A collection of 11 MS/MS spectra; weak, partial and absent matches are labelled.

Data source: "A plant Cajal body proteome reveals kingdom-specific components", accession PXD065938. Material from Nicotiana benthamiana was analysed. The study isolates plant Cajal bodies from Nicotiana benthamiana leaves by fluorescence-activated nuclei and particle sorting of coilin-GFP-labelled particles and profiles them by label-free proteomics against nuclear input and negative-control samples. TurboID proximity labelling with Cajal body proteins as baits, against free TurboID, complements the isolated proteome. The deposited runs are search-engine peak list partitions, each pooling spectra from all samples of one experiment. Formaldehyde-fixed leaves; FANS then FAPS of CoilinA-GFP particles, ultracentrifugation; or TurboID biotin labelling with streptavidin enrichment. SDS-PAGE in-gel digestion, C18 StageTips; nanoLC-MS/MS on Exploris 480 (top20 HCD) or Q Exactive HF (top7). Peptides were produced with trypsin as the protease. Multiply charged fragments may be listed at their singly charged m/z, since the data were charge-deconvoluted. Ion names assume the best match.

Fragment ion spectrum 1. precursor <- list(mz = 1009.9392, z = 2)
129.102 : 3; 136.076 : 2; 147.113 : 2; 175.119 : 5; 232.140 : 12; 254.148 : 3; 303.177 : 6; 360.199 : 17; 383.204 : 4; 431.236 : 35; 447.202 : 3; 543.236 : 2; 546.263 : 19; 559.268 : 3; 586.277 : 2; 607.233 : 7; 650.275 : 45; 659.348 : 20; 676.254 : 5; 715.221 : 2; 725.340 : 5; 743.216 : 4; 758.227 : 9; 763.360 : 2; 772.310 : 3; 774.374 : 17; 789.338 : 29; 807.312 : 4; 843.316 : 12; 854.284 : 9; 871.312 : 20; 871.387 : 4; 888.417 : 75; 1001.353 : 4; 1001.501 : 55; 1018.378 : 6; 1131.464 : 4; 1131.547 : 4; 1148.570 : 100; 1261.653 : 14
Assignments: 175.119: y1+ | 232.140: y2+ | 303.177: y3+ | 360.199: y4+ | 383.204: b4-CH4SO+ | 431.236: y5+ | 447.202: b4+ | 543.236: b5-CH4SO+ | 546.263: y6+ | 607.233: b5+ | 659.348: y7+ | 758.227: b6+ | 774.374: y8+ | 807.312: b7-CH4SO+ | 843.316: a7+ | 854.284: b7-NH3+ | 871.312: b7+ | 871.387: y9-NH3+ | 888.417: y9+ | 1001.353: b8-NH3+ | 1001.501: y10+ | 1018.378: b8+ | 1131.464: b9+ | 1131.547: y11-NH3+ | 1148.570: y11+ | 1261.653: y12+
Leading candidate: KGNM[Oxidation]C[Carbamidomethyl]C[Trioxidation]LFINDLDAGAGR, good
Monoisotopic mass: 2017.8656 Da; Bonds covered: 14 of 17

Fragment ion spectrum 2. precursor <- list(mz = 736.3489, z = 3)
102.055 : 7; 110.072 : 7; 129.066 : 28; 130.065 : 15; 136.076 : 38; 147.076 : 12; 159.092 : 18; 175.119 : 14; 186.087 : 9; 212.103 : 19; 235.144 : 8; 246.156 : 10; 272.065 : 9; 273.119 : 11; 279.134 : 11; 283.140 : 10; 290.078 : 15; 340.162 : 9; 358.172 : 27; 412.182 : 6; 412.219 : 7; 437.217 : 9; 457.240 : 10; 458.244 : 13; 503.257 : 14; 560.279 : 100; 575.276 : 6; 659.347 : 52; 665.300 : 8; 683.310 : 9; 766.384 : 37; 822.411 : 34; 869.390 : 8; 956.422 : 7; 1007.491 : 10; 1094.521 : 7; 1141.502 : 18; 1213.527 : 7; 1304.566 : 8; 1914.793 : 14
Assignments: 102.055: E immonium | 110.072: H immonium | 136.076: Y immonium | 766.384: y6+ | 1213.527: b10+
Leading candidate: M[Oxidation]KEC[Carbamidomethyl]DAISVYNIPQHEQK selected as M+1, tentative

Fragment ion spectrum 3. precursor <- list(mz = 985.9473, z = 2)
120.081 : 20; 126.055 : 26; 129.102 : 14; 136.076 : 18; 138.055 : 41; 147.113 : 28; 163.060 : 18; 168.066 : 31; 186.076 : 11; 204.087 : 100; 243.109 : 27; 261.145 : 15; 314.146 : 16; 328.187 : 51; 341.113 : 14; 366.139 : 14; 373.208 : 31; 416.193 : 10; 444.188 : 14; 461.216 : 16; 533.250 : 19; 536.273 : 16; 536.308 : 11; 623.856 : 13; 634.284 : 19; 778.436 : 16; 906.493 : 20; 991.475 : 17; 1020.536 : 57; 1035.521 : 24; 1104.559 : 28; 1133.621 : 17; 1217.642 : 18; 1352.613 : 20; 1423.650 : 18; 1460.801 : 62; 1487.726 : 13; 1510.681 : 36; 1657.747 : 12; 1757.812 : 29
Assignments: 120.081: F immonium | 243.109: b3+ | 314.146: b4+ | 444.188: b5-NH3+ | 461.216: b5+ | 634.284: y5+ | 1352.613: y12+ | 1423.650: y13+ | 1510.681: y14+ | 1657.747: y15+
Leading candidate: GNAAFSAGNFTDAITHFTE, good
Monoisotopic mass: 1969.8806 Da; Bonds covered: 6 of 18; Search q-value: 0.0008

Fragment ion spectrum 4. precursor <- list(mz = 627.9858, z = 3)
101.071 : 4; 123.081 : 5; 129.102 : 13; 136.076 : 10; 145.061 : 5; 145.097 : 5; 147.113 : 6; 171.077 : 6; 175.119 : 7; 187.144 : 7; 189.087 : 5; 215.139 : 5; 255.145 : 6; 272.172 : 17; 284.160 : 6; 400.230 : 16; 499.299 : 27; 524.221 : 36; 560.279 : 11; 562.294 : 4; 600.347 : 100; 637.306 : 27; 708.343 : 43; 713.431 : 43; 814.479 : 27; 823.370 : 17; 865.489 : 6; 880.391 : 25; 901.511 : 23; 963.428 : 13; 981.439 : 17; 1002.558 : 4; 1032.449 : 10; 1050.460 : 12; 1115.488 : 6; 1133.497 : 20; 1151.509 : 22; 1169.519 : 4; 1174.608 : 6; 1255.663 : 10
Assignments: 101.071: Q immonium | 171.077: int(TS-H2O) | 175.119: y1+ | 187.144: int(TI-CO) | 189.087: int(TS) | 215.139: int(TI) | 255.145: y2-NH3+ | 272.172: y2+ | 400.230: y3+ | 499.299: y4+ | 524.221: b4+ | 600.347: y5+ | 637.306: b5+ | 708.343: b6+ | 713.431: y6+ | 814.479: y7+ | 823.370: b7+ | 880.391: b8+ | 901.511: y8+ | 963.428: b9-H2O+ | 981.439: b9+ | 1002.558: y9+ | 1050.460: b10-H2O+ | 1151.509: b11-H2O+ | 1169.519: b11+ | 1174.608: y11+
Leading candidate: RHDDIAN[Deamidated]GTSTITVQPR, firm
Monoisotopic mass: 1880.9341 Da; Bonds covered: 13 of 16; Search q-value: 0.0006

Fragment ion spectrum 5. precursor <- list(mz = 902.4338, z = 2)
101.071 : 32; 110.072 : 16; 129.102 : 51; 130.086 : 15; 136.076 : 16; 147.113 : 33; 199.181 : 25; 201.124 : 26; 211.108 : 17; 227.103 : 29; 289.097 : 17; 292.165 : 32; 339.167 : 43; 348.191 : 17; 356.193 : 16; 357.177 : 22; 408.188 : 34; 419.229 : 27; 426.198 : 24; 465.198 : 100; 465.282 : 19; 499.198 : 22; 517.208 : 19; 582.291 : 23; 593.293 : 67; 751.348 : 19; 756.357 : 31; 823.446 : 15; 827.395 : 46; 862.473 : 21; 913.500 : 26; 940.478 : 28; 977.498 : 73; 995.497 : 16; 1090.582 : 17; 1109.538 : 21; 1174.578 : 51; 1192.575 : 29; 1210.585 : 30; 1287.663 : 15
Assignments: 101.071: Q immonium | 136.076: Y immonium | 201.124: a2+ | 211.108: b2-H2O+ | 227.103: int(PE) | 289.097: int(QC[Carbamidomethyl]) | 292.165: int(YK) | 339.167: b3-H2O+ | 348.191: int(ISF) | 357.177: b3+ | 419.229: int(SFIA) | 465.198: y4+ | 499.198: b4-H2O+ | 517.208: b4+ | 593.293: y5+ | 756.357: y6+ | 827.395: y7+ | 940.478: y8+ | 1174.578: y10+ | 1287.663: y11+
Leading candidate: Q[Deamidated]VQC[Carbamidomethyl]ISFIAYKPEGY, firm
Monoisotopic mass: 1802.8549 Da; Bonds covered: 8 of 14; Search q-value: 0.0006

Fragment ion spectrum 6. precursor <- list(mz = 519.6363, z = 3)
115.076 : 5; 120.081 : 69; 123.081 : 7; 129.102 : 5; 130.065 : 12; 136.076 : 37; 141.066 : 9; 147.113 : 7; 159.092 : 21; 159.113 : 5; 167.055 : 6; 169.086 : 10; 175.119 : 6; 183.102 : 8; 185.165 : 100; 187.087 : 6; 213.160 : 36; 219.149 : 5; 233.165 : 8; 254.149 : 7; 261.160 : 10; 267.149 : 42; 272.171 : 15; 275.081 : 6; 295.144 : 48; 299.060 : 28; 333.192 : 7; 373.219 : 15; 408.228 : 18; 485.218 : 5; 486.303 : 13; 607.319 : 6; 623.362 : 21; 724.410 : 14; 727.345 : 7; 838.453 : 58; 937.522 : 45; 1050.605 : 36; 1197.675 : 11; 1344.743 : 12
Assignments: 120.081: F immonium | 175.119: y1+ | 185.165: a2+ | 213.160: b2+ | 233.165: int(FL-CO) | 261.160: int(FL) | 267.149: int(FF-CO) | 272.171: y2+ | 295.144: int(FF) | 373.219: y3+ | 408.228: int(FFL) | 486.303: y4+ | 623.362: y5+ | 724.410: y6+ | 838.453: y7+ | 937.522: y8+ | 1050.605: y9+ | 1197.675: y10+ | 1344.743: y11+
Leading candidate: IVFFLVNTHLTPR, firm
Monoisotopic mass: 1555.8875 Da; Bonds covered: 11 of 12; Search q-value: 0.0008

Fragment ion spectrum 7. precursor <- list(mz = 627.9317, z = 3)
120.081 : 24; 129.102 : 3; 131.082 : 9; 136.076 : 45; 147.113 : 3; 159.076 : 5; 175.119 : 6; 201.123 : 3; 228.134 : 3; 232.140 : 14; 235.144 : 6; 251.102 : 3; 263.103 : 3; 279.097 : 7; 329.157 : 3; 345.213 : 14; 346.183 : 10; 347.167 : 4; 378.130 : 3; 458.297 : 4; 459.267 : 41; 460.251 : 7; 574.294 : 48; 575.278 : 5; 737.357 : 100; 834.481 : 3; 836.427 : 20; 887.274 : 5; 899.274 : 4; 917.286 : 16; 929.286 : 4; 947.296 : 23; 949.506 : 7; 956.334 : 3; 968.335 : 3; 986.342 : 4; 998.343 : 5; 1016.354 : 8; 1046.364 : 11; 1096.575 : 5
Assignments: 120.081: F immonium | 131.082: int(SA-CO) | 136.076: Y immonium | 159.076: int(SA) | 175.119: y1+ | 201.123: int(SL) | 228.134: int(IN) | 232.140: y2+ | 251.102: int(YD-CO) | 279.097: int(YD) | 329.157: y3-NH3+ | 346.183: y3+ | 459.267: y4+ | 574.294: y5+ | 737.357: y6+ | 836.427: y7+ | 929.286: b9-H2O+ | 947.296: b9+ | 1046.364: b10+
Leading candidate: SSLSAEGFDVVYDINGR with an iron(III) ion in place of three protons (+52.911 Da); the site is not settled, good

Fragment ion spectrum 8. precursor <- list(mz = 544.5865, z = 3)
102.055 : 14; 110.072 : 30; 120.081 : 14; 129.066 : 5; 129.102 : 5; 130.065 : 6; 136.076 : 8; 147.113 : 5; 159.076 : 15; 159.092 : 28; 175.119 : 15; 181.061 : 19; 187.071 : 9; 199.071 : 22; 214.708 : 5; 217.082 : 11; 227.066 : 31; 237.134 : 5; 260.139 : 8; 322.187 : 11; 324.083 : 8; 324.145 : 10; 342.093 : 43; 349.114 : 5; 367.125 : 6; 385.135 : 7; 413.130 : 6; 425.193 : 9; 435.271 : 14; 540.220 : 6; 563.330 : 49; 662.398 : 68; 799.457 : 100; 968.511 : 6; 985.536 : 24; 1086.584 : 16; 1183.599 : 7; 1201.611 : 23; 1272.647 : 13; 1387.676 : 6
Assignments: 102.055: a1+ | 110.072: H immonium | 120.081: F immonium | 159.076: int(DA-CO) | 159.092: W immonium | 175.119: y1+ | 187.071: int(DA) | 217.082: a2+ | 227.066: b2-H2O+ | 237.134: int(HV) | 322.187: y2+ | 324.145: int(WH) | 342.093: b3-H2O+ | 413.130: b4-H2O+ | 425.193: int(TWH) | 435.271: y3+ | 540.220: int(DTWH) | 563.330: y4+ | 662.398: y5+ | 799.457: y6+ | 968.511: y7-NH3+ | 985.536: y7+ | 1086.584: y8+ | 1183.599: y9-H2O+ | 1201.611: y9+ | 1272.647: y10+ | 1387.676: y11+
Leading candidate: EDDADTWHVQIFR, firm
Monoisotopic mass: 1630.7376 Da; Bonds covered: 11 of 12; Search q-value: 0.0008

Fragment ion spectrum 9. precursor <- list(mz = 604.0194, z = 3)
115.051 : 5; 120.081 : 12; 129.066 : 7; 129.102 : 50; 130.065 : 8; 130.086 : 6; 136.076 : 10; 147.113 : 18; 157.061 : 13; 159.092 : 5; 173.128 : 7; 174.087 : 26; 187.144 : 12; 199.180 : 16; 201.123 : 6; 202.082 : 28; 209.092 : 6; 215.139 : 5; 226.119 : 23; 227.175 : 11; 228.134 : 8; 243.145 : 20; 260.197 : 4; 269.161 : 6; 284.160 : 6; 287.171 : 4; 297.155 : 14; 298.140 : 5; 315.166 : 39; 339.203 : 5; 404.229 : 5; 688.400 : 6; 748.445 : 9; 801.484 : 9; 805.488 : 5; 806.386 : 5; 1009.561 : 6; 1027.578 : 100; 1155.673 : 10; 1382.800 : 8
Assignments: 129.102: y1-H2O+ | 130.086: y1-NH3+ | 147.113: y1+ | 173.128: int(SL-CO) | 174.087: a2+ | 199.180: int(LL-CO) | 201.123: int(SL) | 202.082: b2+ | 227.175: int(LL) | 228.134: int(LN) | 243.145: int(NK) | 260.197: y2+ | 287.171: a3+ | 297.155: b3-H2O+ | 298.140: b3-NH3+ | 315.166: b3+ | 688.400: y6+ | 748.445: y13++ | 1009.561: y9-H2O+ | 1027.578: y9+ | 1155.673: y10+ | 1382.800: y12+
Leading candidate: NSLLLNKPE[Methyl]VSNLNLK, tentative

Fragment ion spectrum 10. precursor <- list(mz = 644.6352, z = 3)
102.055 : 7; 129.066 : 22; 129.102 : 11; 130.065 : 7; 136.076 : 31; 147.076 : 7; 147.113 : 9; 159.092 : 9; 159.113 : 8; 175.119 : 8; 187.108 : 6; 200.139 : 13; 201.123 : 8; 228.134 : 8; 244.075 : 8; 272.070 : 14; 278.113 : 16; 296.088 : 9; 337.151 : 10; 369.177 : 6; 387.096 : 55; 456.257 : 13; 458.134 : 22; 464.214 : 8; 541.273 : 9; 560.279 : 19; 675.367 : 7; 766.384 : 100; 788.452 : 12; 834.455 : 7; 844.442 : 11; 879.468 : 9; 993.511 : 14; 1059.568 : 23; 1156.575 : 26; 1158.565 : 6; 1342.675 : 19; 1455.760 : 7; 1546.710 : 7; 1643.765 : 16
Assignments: 102.055: a1+ | 129.102: y1-H2O+ | 136.076: Y immonium | 147.113: y1+ | 159.113: int(SV-CO) | 187.108: int(SV) | 200.139: int(NI-CO) | 201.123: int(IS) | 228.134: int(NI) | 272.070: b2-H2O+ | 278.113: int(YN) | 387.096: b3-H2O+ | 458.134: b4-H2O+ | 464.214: int(SVYN) | 541.273: y4+ | 766.384: y6+ | 879.468: y7+ | 993.511: y8+ | 1156.575: y9+ | 1342.675: y11+ | 1455.760: y12+
Leading candidate: EC[Carbamidomethyl]DAISVYNIPQHEQK selected as M+1, firm
Monoisotopic mass: 1929.8891 Da; Bonds covered: 8 of 15; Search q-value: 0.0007

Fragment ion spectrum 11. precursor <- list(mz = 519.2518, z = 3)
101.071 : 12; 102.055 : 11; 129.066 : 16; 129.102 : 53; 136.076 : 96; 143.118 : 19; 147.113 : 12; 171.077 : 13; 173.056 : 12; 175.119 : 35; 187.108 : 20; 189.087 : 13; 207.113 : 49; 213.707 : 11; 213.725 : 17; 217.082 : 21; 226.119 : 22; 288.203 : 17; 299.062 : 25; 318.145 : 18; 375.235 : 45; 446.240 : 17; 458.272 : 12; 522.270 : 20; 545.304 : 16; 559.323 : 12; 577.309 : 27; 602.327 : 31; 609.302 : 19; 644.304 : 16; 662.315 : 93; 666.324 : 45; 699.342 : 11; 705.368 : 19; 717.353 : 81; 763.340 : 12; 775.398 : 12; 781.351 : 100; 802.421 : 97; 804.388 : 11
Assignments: no ion series assigned
Leading candidate: unassigned